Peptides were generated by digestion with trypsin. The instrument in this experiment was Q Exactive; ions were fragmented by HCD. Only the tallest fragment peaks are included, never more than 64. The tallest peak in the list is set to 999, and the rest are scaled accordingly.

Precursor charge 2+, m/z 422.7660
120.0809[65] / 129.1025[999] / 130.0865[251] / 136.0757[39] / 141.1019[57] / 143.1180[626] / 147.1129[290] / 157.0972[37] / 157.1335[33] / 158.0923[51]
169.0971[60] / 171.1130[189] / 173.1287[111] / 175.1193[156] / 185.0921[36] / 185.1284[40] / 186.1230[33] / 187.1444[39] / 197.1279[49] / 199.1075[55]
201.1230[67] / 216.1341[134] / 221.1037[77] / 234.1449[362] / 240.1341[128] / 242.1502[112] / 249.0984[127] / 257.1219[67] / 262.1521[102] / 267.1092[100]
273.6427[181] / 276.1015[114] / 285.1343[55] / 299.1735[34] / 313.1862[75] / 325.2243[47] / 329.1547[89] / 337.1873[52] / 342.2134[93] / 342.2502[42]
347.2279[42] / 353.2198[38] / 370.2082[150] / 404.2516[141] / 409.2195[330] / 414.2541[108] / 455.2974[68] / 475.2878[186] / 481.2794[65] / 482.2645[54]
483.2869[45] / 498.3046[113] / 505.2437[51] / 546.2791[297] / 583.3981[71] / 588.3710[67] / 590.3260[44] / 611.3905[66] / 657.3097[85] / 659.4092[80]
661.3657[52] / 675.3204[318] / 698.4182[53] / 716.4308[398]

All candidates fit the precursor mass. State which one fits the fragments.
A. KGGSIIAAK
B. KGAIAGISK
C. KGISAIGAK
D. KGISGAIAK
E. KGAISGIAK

Best fit: B
Matched b and y ions: 5 for A, 12 for B, 5 for C, 5 for D and 7 for E.

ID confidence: 0.99
Identified fragments:
129.1025  y1-H2O
130.0865  y1-NH3
147.1129  y1
169.0971  b2-NH3
186.1230  b2
216.1341  y2-H2O
234.1449  y2
240.1341  b3-NH3
242.1502  internal GAI
313.1862  internal GAIA
347.2279  y3
353.2198  b4-NH3
404.2516  y4
414.2541  precursor-NH3²⁺
475.2878  y5
481.2794  b6-NH3
498.3046  b6
588.3710  y6
611.3905  b7
659.4092  y7
698.4182  b8
716.4308  y8